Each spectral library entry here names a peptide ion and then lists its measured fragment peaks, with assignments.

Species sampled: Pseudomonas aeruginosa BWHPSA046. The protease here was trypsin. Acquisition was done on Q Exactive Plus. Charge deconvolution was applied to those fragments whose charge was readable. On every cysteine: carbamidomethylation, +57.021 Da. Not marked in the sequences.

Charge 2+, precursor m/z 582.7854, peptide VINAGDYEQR
[952.408,100] y8+
[185.165,80] a2+
[86.097,57] immonium L/I
[767.328,42] y6+
[838.365,27] y7+
[213.159,23] b2+
[91.058,22]
[477.999,22]
[564.250,21]
[167.055,20]
[110.071,18]
[935.385,16] y8-NH3+
[175.119,16] y1+
[595.285,15] y4+
[323.146,14]
[481.216,13]
[303.178,11] y2+
[127.086,8]
[136.076,8] immonium Y
[463.208,8]
[477.001,8]
[186.087,8] NA internal
[327.202,8] b3+
[379.171,7]
[225.098,7]
[84.081,7]
[158.092,7] y1-NH3+
[305.136,7]
[421.999,7]
[169.052,7]
[410.177,6]
[129.102,6]
[496.011,5]
[554.264,5]
[149.044,5]
[710.303,5] y5+
[167.093,5]
[168.056,4]
[84.045,4] immonium E-H2O
[143.117,4]
[301.059,3]
[569.303,3]
[716.890,3]
[138.065,3]
[360.030,3]
[401.713,3]
[398.236,3] b4+
[791.384,3]
[228.136,3] IN internal
[295.152,3]
[299.169,2] INA internal
[151.042,2]
[118.667,2]
[125.273,2]
[81.449,2]
[93.055,2]
Probability correct: 99%

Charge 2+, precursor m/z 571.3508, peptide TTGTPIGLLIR
[86.097,100] immonium L/I
[781.527,68] y7+
[939.597,39] y9+
[120.081,24]
[175.120,19] y1+
[841.448,19]
[203.102,17] b2+
[110.071,16]
[272.176,15]
[159.092,14]
[136.076,14]
[175.106,13] a2+
[143.118,12]
[345.226,10]
[101.071,10]
[129.102,9]
[84.045,9]
[84.081,8]
[391.269,8] y7++
[102.055,8]
[157.097,8]
[255.149,7]
[759.392,7]
[242.113,7] b3-H2O+
[199.181,7]
[87.056,7]
[688.359,7]
[573.333,7]
[127.087,7]
[130.065,6]
[159.077,6] TG internal
[400.227,6]
[383.156,6]
[130.087,5]
[97.826,5]
[268.130,5]
[211.144,5] PI internal
[361.175,5] b4+
[343.160,5] b4-H2O+
[183.150,4] PI-CO internal
[460.250,4]
[288.204,4] y2+
[158.093,4] y1-NH3+
[260.124,4] b3+
[197.127,4]
[129.065,4]
[842.920,3]
[684.477,3] y6+
[88.276,3]
[299.135,3]
[665.964,3]
[802.399,3]
[779.363,3]
[569.433,3]
[383.200,3]
[185.093,3] b2-H2O+
[88.040,3]
[1150.610,3]
[187.087,3]
[483.269,3]
[233.165,3]
[200.142,3]
[241.155,2]
[275.126,2]
[212.103,2]
[147.114,2]
[113.879,2]
Probability correct: 99%

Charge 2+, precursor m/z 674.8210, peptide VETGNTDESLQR
[1120.512,100]
[201.124,68] a2+
[175.119,68] y1+
[560.279,61]
[229.119,60] b2+
[1019.467,54] y9+
[243.110,51]
[136.076,43]
[747.366,39] y6+
[152.083,30]
[848.413,25] y7+
[273.120,23] TGN internal
[808.799,23]
[97.835,22]
[1176.235,21]
[303.181,20] y2+
[520.303,20]
[657.309,19]
[242.422,19]
[93.636,19]
[116.043,18]
[159.077,18] TG internal
[182.583,18]
[167.712,17]
[110.072,17]
[248.684,17]
[111.764,17]
Probability correct: 99%

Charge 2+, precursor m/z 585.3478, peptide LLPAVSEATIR
[86.097,100] immonium L/I
[1170.581,81]
[943.519,74] y9+
[169.097,43]
[270.144,34]
[175.119,28] y1+
[1167.674,27]
[1030.426,24]
[199.180,24] a2+
[775.427,23] y7+
[676.364,23] y6+
[136.075,22]
[110.072,21]
[298.139,19] VSE-H2O internal
[84.081,18]
[141.102,18]
[242.150,17]
[120.081,14]
[846.469,14] y8+
[127.087,14]
[101.072,12]
[545.268,12]
[530.726,11]
[84.045,11] immonium E-H2O
[972.534,10]
[214.155,10]
[395.193,10]
[413.201,10]
[1000.422,10]
[1048.439,10]
[129.102,10]
[171.149,9]
[201.124,9]
[199.145,9]
[484.241,9] PAVSE internal
[507.205,9]
[506.716,8]
[744.426,8]
[928.517,8]
[272.173,8]
[316.150,8] VSE internal
[268.165,7] PAV internal
[288.203,7] y2+
[551.227,6]
[859.457,6]
[102.055,6] immonium E
[159.092,6]
[521.719,6]
[756.421,5]
[466.232,5]
[514.212,5]
[173.092,5]
[229.119,4]
[88.040,4]
[643.334,4]
[143.118,4]
[87.056,4]
[622.335,4]
[661.363,4]
[171.113,4]
[159.077,4]
[762.858,4]
[195.088,4]
[227.176,4] b2+
[574.336,4]
[223.109,3]
[498.201,3]
[404.224,3]
[173.128,3]
[228.135,3]
[147.113,3]
[589.336,3] y5+
[857.490,3]
[696.473,3]
[645.357,3]
[131.050,3]
[707.370,3]
[171.076,3]
[185.164,3]
[658.362,3]
[359.172,3]
[882.433,3]
[523.216,3]
[255.144,3]
[460.291,3] y4+
[524.393,3]
[489.180,2]
[436.193,2]
[186.087,2]
[448.219,2]
[246.156,2]
[158.093,2] y1-NH3+
[357.180,2]
[141.300,2]
[242.187,2]
[126.473,2]
[102.026,2]
[110.865,2]
Probability correct: 99%

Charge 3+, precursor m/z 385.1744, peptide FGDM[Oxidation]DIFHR
[120.081,100] immonium F
[459.246,28] y3+
[86.097,25] immonium L/I
[175.118,17] y1+
[225.042,14]
[167.055,13]
[687.356,11] y5+
[312.176,10] y2+
[239.095,10]
[202.107,8]
[299.062,7]
[942.446,7] y8-CH4SO+
[367.070,7]
[435.118,5] GDM[Oxidation]D internal
[572.331,5] y4+
[123.117,5]
[1006.442,4] y8+
[834.392,4] y6+
[295.105,4]
[402.964,3]
[88.040,3] immonium D
[149.045,3]
[320.090,3] GDM[Oxidation] internal
[84.081,3]
[227.023,3]
[243.146,2]
[263.070,2] DM[Oxidation] internal
[221.084,2]
[110.071,2] immonium H
[91.058,2]
[709.382,2]
[129.103,2]
[378.099,2] DM[Oxidation]D internal
[205.096,2] b2+
[102.092,2]
[508.284,2]
[303.930,2]
[475.717,2]
[157.133,2]
[285.134,2] FH internal
[147.113,2]
[320.125,2] b3+
[293.086,2]
[367.263,2]
[475.213,1] y7++
[507.271,1]
[171.065,1]
[326.169,1]
[417.107,1]
[681.851,1]
[201.124,1]
[485.289,1]
[173.056,1] GD internal
[152.143,1]
[126.079,1]
Probability correct: 99%